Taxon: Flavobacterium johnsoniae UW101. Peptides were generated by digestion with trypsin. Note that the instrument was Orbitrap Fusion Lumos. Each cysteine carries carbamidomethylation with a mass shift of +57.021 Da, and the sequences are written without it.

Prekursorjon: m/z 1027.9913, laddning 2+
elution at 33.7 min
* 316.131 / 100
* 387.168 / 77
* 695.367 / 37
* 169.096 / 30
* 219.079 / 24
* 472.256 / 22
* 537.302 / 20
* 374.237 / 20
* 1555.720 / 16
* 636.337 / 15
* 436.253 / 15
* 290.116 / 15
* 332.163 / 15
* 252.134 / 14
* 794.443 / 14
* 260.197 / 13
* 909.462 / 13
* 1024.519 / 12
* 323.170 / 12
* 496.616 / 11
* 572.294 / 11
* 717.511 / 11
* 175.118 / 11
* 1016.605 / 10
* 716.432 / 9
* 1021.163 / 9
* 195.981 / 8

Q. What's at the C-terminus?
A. Residue: lysine (K).

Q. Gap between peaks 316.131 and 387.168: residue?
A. The interval measures 71.037 and matches alanine (A), residue mass 71.037.

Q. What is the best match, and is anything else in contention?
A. PAM[Oxidation]AIAEGQFNDVGTYNIK
Probability: 0.98

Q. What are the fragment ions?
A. {"b2": 169.096, "internal AM[Oxidation]": 219.079, "b3-64": 252.134, "y2": 260.197, "internal AM[Oxidation]A": 290.116, "b3": 316.131, "b4-64": 323.170, "internal M[Oxidation]AI": 332.163, "y3": 374.237, "b4": 387.168, "b5-64": 436.253, "y4": 537.302, "y6": 695.367, "y7": 794.443, "y8": 909.462, "y14": 1555.720}

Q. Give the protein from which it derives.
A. Permease YjgP/YjgQ family protein (Fjoh_2110, A5FI33), residues 141 to 159.